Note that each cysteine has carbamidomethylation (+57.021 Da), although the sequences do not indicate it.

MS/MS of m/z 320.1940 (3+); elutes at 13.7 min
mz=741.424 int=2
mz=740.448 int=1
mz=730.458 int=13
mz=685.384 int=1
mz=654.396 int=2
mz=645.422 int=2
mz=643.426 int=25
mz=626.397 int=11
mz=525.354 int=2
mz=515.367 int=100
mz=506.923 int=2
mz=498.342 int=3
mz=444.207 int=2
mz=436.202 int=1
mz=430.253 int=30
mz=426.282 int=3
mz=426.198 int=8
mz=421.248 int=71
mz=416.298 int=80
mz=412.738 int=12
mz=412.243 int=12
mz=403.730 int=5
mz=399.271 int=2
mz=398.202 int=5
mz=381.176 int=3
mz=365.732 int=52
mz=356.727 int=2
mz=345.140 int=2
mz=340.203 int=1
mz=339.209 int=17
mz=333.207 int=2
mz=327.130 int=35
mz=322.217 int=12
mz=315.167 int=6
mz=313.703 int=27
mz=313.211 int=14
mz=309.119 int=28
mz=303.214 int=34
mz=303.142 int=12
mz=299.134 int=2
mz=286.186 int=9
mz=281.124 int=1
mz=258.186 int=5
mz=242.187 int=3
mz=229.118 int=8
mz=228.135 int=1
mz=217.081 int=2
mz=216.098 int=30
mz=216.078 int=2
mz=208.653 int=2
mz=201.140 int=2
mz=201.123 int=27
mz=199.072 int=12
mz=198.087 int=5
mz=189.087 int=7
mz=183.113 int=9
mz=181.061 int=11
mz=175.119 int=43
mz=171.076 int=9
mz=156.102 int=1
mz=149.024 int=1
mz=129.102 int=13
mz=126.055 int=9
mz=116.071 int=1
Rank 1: VESQVLKR
Match probability: 99%
Mods: none
Elemental formula: C41H75N13O13
Error: -0.6 ppm
Matched intensity: 78%
From protein: Storkhead-box protein 1 (STOX1, Q6ZVD7)
Order not fixed by the main ion series: none
Ion assignments: 175.119 (y1); 189.087 (int(ES-CO)); 198.087 (int(SQ-H2O)); 199.072 (int(ES-H2O)); 201.123 (a2); 208.653 (y3^2); 216.098 (int(SQ)); 217.081 (int(ES)); 228.135 (int(QV)); 229.118 (b2); 242.187 (int(LK)); 258.186 (y4^2); 286.186 (y2-NH3); 303.214 (y2); 313.703 (y5-NH3^2); 315.167 (int(SQV)); 322.217 (y5^2); 327.130 (int(ESQ-H2O)); 345.140 (int(ESQ)); 356.727 (y6-H2O^2); 365.732 (y6^2); 399.271 (y3-NH3); 416.298 (y3); 421.248 (y7-H2O^2); 426.198 (b4-H2O); 430.253 (y7^2); 444.207 (b4); 498.342 (y4-NH3); 515.367 (y4); 626.397 (y5-NH3); 643.426 (y5); 730.458 (y6)

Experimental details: In terms of species, the sample is from Homo sapiens. The proteins underwent trypsin digestion. The peptide ions were fragmented by HCD.